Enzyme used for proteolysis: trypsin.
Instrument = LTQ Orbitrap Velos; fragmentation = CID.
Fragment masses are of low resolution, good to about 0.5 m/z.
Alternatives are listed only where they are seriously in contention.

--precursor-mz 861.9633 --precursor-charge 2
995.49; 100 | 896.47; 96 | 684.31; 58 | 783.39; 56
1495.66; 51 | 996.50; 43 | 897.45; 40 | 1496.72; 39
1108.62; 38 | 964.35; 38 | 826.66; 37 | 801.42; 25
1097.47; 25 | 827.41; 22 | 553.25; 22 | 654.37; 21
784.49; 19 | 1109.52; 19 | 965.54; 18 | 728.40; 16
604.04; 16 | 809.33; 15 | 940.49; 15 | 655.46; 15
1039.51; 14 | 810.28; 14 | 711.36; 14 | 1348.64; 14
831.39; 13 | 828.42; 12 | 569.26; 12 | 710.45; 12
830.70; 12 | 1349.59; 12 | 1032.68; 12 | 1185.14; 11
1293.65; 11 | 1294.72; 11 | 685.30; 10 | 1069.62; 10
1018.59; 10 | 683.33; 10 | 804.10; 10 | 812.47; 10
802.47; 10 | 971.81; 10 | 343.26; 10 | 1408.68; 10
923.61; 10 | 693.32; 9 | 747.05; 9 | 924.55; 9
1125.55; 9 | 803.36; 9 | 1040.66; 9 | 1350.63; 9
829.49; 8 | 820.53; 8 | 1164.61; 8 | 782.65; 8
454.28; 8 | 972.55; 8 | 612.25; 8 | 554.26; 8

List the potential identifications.
VQSDGQIVLVDDWIK[Label:13C(6)15N(2)]
Chance of being right: 99%

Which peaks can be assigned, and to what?
454.28 (y3+) | 569.26 (y4+) | 684.31 (y5+) | 783.39 (y6+) | 896.47 (y7+) | 995.49 (y8+) | 1108.62 (y9+) | 1293.65 (y11+) | 1408.68 (y12+) | 1495.66 (y13+) | 812.47 (y14++) | 728.40 (b7+) | 940.49 (b9+) | 1039.51 (b10+) | 711.36 (b7-NH3+) | 809.33 (b8-H2O+) | 685.30 (y5+ iso1) | 784.49 (y6+ iso1) | 897.45 (y7+ iso1) | 996.50 (y8+ iso1) | 1040.66 (b10+ iso1) | 1109.52 (y9+ iso1) | 1294.72 (y11+ iso1) | 1496.72 (y13+ iso1)

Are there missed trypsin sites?
No site was missed.